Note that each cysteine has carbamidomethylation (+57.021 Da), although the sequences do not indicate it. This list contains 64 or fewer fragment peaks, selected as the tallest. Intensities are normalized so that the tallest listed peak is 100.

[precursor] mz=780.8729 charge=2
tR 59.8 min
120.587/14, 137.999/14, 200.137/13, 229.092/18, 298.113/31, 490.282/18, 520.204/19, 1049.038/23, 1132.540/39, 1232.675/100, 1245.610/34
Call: NNSITDYGLYCLK
Posterior probability: 90%
Theoretical neutral mass: 1559.7290 Da
Share of listed intensity explained: 38%
Protein match: UBC core domain-containing protein (GSPATT00031793001, A0BSP4)
Residues: 1263-1275
Stretches of unproven order: T5-K13
Annotated peaks: 1132.540 y9; 1245.610 y10; 229.092 b2; 298.113 b3-H2O

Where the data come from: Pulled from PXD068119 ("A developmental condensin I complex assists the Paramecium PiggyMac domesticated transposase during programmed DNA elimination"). Sample: Paramecium tetraurelia. Peptides were produced with trypsin as the protease. Mass spectrometer used: timsTOF Pro 2.